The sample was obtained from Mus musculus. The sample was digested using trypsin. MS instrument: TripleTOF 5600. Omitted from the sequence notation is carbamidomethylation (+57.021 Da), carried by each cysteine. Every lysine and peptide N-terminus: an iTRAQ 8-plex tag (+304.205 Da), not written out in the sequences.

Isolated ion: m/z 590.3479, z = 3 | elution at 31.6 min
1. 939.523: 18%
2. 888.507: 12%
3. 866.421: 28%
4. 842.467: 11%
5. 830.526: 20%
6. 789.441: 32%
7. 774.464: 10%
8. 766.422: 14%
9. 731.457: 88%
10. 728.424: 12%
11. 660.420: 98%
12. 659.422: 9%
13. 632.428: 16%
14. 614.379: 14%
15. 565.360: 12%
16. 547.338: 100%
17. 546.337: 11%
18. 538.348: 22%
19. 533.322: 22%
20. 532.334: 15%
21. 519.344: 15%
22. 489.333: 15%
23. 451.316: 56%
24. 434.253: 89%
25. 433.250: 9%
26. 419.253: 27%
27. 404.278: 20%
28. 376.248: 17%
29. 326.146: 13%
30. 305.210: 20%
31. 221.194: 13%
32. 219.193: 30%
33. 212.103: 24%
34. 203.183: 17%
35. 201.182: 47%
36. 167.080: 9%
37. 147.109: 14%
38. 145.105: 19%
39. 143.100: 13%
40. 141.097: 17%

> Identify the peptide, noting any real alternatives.
1. ELLAVPNNYK (near certain, 99%)

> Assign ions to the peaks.
m/z 212.103: int(PN)
m/z 305.210: cleaved tag
m/z 326.146: int(PNN)
m/z 434.253: b1
m/z 451.316: y1
m/z 519.344: a2
m/z 547.338: b2
m/z 614.379: y2
m/z 632.428: a3
m/z 660.420: b3
m/z 728.424: y3
m/z 731.457: b4
m/z 830.526: b5
m/z 842.467: y4
m/z 939.523: y5